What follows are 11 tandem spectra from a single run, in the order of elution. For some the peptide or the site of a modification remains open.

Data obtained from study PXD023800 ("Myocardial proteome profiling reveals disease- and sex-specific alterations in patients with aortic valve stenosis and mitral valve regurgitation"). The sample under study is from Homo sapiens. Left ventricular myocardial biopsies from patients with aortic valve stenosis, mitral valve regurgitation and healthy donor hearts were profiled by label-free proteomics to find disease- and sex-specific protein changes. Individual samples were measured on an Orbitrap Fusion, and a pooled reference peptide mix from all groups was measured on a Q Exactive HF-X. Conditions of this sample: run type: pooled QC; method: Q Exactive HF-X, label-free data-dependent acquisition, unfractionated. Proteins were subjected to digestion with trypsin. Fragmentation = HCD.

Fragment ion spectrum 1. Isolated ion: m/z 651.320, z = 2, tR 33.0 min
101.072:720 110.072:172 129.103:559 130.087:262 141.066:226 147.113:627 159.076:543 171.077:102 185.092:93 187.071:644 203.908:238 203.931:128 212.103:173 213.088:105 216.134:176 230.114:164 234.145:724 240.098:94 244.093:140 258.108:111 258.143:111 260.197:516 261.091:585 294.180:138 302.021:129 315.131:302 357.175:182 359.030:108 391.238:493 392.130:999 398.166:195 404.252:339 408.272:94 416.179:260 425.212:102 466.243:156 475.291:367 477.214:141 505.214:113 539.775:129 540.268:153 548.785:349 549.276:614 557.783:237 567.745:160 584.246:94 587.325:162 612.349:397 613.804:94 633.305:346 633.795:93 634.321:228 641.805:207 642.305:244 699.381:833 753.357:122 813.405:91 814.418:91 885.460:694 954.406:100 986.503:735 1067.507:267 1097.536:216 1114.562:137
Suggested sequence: GEQTWSHAGISK selected as M+1, 0.99
Calculated monoisotopic mass: 1299.6208 Da | Bond coverage: 10 of 11 | Protein: Titin (TTN, Q8WZ42)
Peak labels: imm(Q) at 101.072, imm(H) at 110.072, y1-H2O at 129.103, y1-NH3 at 130.087, y1 at 147.113, a2 at 159.076, b2 at 187.071, int(QT-H2O) at 212.103, y2-H2O at 216.134, int(QT) at 230.114, y2 at 234.145, int(EQ-H2O) at 240.098, int(EQ) at 258.108, int(GIS) at 258.143, b3 at 315.131, b4-H2O at 398.166, y4 at 404.252, b4 at 416.179, y5 at 475.291, y10-H2O(2+) at 548.785, y10-NH3(2+) at 549.276, y10(2+) at 557.783, b5-H2O at 584.246, y6 at 612.349, precursor-NH3(2+) at 642.305, y7 at 699.381, y8 at 885.460, b9 at 954.406, y9 at 986.503, y10-NH3 at 1097.536, y10 at 1114.562

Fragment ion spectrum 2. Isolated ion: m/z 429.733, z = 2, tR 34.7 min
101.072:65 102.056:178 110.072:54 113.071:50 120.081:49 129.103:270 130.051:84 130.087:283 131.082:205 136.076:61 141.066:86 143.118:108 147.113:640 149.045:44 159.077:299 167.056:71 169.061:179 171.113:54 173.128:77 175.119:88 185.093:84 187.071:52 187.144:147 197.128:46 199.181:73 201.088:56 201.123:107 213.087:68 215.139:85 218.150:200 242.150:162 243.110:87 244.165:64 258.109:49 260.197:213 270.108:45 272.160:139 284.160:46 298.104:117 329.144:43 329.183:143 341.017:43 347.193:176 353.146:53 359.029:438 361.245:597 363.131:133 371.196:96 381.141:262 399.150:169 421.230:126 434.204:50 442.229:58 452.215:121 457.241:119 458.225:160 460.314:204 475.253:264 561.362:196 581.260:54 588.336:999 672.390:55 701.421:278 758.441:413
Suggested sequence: EGE(-18.01)TVTLK, 0.80; or EGET(-18.01)VTLK, 0.05
Localization is not certain.
Protein: Myomesin-2 (MYOM2, P54296)
Peak labels (best match): a1 at 102.056, y1-H2O at 129.103, y1-NH3 at 130.087, y1 at 147.113, a2 at 159.077, b2-H2O at 169.061, b2 at 187.071, y2 at 260.197, a3 at 270.108, b3 at 298.104, y3 at 361.245, b4-H2O at 381.141, b4 at 399.150, y4 at 460.314, y5 at 561.362, b6-H2O at 581.260, y6 at 672.390

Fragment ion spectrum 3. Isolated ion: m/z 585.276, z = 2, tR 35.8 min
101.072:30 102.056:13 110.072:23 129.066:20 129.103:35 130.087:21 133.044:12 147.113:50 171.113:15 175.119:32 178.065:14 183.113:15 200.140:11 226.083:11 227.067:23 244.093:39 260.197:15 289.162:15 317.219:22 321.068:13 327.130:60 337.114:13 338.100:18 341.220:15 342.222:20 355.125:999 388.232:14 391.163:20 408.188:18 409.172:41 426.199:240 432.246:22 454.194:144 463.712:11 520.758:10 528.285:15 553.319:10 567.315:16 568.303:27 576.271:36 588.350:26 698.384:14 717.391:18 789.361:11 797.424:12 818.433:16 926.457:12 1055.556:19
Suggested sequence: ENEDHLN(+0.98)GLK, 0.98
Calculated monoisotopic mass: 1168.5360 Da | Bond coverage: 7 of 9 | Protein: Laminin subunit alpha-2 (LAMA2, P24043)
Peak labels: a1 at 102.056, imm(H) at 110.072, y1-H2O at 129.103, y1-NH3 at 130.087, y1 at 147.113, int(GL) at 171.113, b2-H2O at 226.083, b2-NH3 at 227.067, b2 at 244.093, y2 at 260.197, y3 at 317.219, b3-H2O at 355.125, y4 at 432.246, y9(2+) at 520.758, precursor-H2O(2+) at 576.271, y7 at 797.424, y8 at 926.457

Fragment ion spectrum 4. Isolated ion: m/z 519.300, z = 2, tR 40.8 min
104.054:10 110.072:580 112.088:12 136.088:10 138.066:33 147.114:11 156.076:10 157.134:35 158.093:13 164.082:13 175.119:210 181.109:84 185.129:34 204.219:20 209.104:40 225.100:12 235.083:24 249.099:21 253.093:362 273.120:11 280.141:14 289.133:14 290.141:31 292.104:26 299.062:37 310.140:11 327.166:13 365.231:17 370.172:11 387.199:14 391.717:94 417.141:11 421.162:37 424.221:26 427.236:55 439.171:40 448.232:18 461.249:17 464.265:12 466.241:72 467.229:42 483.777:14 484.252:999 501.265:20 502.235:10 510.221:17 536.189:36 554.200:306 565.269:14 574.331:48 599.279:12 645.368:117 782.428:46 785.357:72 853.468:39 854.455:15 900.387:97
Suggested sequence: ALAHALQSAR, 0.90
Calculated monoisotopic mass: 1036.5778 Da | Bond coverage: 7 of 9
Peak labels: imm(H) at 110.072, imm(R-NH3) at 112.088, a2 at 157.134, y1-NH3 at 158.093, y1 at 175.119, b2 at 185.129, int(AHA) at 280.141, y7(2+) at 391.717, y8(2+) at 427.236, y4 at 461.249, b5 at 464.265, y9(2+) at 483.777, y5 at 574.331, y6 at 645.368, y7 at 782.428, y8 at 853.468

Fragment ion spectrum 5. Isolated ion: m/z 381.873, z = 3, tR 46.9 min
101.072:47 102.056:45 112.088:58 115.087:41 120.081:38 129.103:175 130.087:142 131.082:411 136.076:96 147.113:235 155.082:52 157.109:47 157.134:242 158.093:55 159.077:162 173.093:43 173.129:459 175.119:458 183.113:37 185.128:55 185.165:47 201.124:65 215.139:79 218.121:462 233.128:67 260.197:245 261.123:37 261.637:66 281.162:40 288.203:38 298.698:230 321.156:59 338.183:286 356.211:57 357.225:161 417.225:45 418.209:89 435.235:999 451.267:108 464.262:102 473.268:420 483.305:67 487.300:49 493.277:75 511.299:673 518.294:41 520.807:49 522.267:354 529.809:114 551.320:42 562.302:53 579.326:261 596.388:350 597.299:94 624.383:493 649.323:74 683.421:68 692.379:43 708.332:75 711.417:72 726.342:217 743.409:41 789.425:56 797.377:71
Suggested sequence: GTLGRHSPYR, 0.80
Peak labels: imm(R-NH3) at 112.088, a2 at 131.082, imm(Y) at 136.076, y1-H2O at 157.109, y1-NH3 at 158.093, b2 at 159.077, y1 at 175.119, y3(2+) at 218.121, y4(2+) at 261.637, y2-NH3 at 321.156, y2 at 338.183, y3-H2O at 417.225, y3-NH3 at 418.209, y3 at 435.235, y4 at 522.267

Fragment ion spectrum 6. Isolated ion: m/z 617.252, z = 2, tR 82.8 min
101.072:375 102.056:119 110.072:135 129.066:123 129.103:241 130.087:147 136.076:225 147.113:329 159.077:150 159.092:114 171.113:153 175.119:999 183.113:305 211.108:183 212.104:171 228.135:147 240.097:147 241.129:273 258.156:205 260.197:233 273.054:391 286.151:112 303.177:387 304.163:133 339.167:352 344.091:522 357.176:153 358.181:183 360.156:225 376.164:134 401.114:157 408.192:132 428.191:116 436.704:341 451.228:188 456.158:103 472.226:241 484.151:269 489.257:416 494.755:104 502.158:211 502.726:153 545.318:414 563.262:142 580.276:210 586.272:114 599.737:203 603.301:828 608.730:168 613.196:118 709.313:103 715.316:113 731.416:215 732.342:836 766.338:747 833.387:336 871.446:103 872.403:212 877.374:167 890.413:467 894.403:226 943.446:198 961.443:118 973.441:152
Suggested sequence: C(+39.99)EAGTENWQR, 0.75
Peak labels: imm(Q) at 101.072, imm(E) at 102.056, int(AG) at 129.066, int(GT) at 159.077, imm(W) at 159.092, y1 at 175.119, b2 at 273.054, y2-NH3 at 286.151, y2 at 303.177, b3 at 344.091, b4 at 401.114, y6-H2O(2+) at 408.192, y7-H2O(2+) at 436.704, y3-NH3 at 472.226, b5-H2O at 484.151, y3 at 489.257, b5 at 502.158, y4-NH3 at 586.272, y4 at 603.301, b6-H2O at 613.196, y5-NH3 at 715.316, y5 at 732.342, y6 at 833.387, y7-H2O at 872.403, y7 at 890.413, y8-H2O at 943.446, y8 at 961.443

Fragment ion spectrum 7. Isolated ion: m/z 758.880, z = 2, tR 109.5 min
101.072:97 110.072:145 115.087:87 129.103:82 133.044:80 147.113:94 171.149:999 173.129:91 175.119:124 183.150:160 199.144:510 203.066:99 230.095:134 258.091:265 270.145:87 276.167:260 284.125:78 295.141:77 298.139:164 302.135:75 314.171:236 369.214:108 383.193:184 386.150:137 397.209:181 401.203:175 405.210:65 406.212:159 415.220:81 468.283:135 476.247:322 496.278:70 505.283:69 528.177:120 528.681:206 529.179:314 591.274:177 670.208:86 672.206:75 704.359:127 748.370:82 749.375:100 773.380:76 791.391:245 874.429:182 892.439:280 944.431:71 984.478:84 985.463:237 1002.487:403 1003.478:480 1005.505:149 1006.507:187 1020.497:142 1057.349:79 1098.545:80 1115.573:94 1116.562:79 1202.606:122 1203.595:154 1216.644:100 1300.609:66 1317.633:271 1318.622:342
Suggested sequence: VVDSLQ(-17.03)TSLDAETR, 0.75
Peak labels: a2 at 171.149, y1 at 175.119, b2 at 199.144, int(DS) at 203.066, y2 at 276.167, int(VDS-H2O) at 284.125, int(VDS) at 302.135, b3 at 314.171, b4-H2O at 383.193, b4 at 401.203, y3 at 405.210, int(VDSL) at 415.220, y4 at 476.247, b5-H2O at 496.278, y5 at 591.274, y6 at 704.359, y7-H2O at 773.380, y7 at 791.391, y8-H2O at 874.429, y8 at 892.439, y9-H2O at 985.463, y9 at 1003.478, y10-H2O at 1098.545, y10 at 1116.562, y11 at 1203.595, y12-H2O at 1300.609, y12 at 1318.622

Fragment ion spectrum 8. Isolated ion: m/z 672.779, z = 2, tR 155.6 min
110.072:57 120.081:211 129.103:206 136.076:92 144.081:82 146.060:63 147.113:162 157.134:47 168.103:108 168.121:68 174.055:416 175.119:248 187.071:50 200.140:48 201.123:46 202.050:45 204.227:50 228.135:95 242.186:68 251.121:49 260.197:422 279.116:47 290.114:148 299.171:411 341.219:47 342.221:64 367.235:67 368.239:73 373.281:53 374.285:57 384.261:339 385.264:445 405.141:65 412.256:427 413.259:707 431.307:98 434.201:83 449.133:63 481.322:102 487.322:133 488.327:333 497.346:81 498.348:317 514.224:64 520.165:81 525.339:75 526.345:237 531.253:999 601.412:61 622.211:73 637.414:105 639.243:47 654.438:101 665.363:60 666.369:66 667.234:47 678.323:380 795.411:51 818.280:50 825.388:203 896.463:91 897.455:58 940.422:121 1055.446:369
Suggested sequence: AW(+31.99)DDFFPGSDR, 0.90
Calculated monoisotopic mass: 1343.5418 Da | Bond coverage: 7 of 10 | Protein: PRA1 family protein 3 (ARL6IP5, O75915)
Peak labels: imm(F) at 120.081, y1 at 175.119, b2 at 290.114, b3 at 405.141, y4 at 434.201, int(W(+31.99)DD) at 449.133, y5-NH3 at 514.224, b4 at 520.165, y5 at 531.253, a5 at 639.243, b5 at 667.234, y6 at 678.323, y7 at 825.388, y8 at 940.422, y9 at 1055.446

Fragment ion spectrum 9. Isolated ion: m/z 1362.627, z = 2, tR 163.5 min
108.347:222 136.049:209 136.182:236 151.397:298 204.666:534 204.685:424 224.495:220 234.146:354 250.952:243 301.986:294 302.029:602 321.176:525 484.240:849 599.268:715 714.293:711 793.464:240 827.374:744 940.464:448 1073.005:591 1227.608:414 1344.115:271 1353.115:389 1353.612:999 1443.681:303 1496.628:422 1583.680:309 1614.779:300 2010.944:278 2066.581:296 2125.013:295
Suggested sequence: AASAYDYGSSHGLTDSSLLLDDYSSK selected as M+1, 0.90
Calculated monoisotopic mass: 2722.2246 Da | Bond coverage: 11 of 25 | Protein: Myomesin-1 (MYOM1, P52179)
Peak labels: y2 at 234.146, y3 at 321.176, y4 at 484.240, y5 at 599.268, y6 at 714.293, y7 at 827.374, y8 at 940.464, y20(2+) at 1073.005, y11 at 1227.608, precursor-H2O(2+) at 1353.115, precursor-NH3(2+) at 1353.612, y13 at 1443.681, b15 at 1496.628, b16 at 1583.680

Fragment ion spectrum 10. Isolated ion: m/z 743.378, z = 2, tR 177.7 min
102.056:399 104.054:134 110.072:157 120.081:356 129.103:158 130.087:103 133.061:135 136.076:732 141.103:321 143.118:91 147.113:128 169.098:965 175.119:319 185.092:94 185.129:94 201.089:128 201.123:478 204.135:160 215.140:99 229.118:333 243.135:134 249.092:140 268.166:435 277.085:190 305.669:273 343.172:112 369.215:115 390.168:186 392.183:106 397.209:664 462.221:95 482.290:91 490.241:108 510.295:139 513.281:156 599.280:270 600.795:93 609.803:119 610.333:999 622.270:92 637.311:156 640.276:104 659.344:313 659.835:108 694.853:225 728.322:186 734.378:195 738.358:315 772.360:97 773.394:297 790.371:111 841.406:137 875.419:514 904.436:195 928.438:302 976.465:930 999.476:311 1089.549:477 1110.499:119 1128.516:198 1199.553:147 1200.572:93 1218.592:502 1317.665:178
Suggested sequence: PAVEITHTFWER, 0.99
Calculated monoisotopic mass: 1484.7412 Da | Bond coverage: 10 of 11 | Protein: Amine oxidase [flavin-containing] A (MAOA, P21397)
Peak labels: imm(E) at 102.056, imm(H) at 110.072, imm(F) at 120.081, a2 at 141.103, b2 at 169.098, y1 at 175.119, int(VE-CO) at 201.123, int(IT) at 215.140, int(VE) at 229.118, int(EI) at 243.135, b3 at 268.166, a4 at 369.215, b4 at 397.209, y3 at 490.241, b5 at 510.295, y9-H2O(2+) at 600.795, y9(2+) at 609.803, y4 at 637.311, y11(2+) at 694.853, precursor-H2O(2+) at 734.378, y5 at 738.358, y6 at 875.419, y7 at 976.465, y8 at 1089.549, y9-H2O at 1200.572, y9 at 1218.592, y10 at 1317.665

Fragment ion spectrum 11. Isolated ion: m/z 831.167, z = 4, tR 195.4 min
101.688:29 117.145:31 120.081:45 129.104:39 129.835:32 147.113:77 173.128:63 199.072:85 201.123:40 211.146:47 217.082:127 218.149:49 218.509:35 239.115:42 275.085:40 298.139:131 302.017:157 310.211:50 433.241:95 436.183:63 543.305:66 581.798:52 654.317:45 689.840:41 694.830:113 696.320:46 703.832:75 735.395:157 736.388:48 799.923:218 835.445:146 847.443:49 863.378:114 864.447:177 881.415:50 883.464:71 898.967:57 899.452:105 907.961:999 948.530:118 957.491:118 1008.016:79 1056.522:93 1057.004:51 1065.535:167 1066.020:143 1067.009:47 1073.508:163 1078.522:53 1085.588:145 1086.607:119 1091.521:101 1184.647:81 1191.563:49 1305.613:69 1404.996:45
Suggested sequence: EDGPMIHTPLVDTVSEEGDIVHLTTSITNAK selected as M+2, 0.99
Calculated monoisotopic mass: 3318.6290 Da | Bond coverage: 16 of 30 | Protein: Titin (TTN, Q8WZ42)
Peak labels: y1-H2O at 129.104, y1 at 147.113, y2-NH3 at 201.123, int(PL) at 211.146, a2 at 217.082, y2 at 218.149, int(HT) at 239.115, int(PLV) at 310.211, y4 at 433.241, y10(2+) at 543.305, b13-H2O(2+) at 694.830, b13(2+) at 703.832, y14(2+) at 735.395, y15(2+) at 799.923, y8 at 835.445, y24(3+) at 847.443, b8-H2O at 863.378, y16(2+) at 864.447, y17-H2O(2+) at 898.967, y17-NH3(2+) at 899.452, y17(2+) at 907.961, y9 at 948.530, y18(2+) at 957.491, y19(2+) at 1008.016, y20-H2O(2+) at 1056.522, y20-NH3(2+) at 1057.004, y20(2+) at 1065.535, b10-H2O at 1073.508, y10 at 1085.588, b10 at 1091.521, y11 at 1184.647, b12 at 1305.613